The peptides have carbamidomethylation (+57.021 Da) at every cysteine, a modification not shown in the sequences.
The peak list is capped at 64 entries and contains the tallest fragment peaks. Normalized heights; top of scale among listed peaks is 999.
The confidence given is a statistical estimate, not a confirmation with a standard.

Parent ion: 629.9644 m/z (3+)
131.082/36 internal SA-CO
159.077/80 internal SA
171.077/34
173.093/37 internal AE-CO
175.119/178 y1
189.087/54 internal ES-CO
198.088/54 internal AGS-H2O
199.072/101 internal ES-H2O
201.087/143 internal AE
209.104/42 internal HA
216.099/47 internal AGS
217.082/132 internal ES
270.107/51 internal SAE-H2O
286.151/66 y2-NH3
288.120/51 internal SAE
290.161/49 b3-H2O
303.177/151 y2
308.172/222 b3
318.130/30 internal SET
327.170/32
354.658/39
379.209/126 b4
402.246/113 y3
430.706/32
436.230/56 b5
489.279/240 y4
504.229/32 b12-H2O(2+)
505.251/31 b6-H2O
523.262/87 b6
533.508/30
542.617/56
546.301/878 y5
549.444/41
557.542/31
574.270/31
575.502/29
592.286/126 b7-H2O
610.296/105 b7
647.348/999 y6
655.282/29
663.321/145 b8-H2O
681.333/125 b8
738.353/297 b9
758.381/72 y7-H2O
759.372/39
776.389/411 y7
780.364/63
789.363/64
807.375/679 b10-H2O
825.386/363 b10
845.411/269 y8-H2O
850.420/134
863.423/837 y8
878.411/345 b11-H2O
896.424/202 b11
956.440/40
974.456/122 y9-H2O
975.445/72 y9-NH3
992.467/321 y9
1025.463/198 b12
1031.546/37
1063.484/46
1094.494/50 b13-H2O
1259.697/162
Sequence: AVHAGSSAGSAESETGSVQR 0.99
Mods: none; Chemical formula: C74H122N26O32; Calculated monoisotopic mass: 1886.8718 Da; Error: -0.3 ppm; Backbone bonds with an ion: 17 of 19; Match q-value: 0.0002; Species: Sordaria macrospora; Stretches of unproven order: A1-H3

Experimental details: Organism: Sordaria macrospora. The digesting enzyme was trypsin. Spectrometer: Q Exactive HF. Processing: isotope clusters collapsed and converted to charge 1; other peaks left as measured.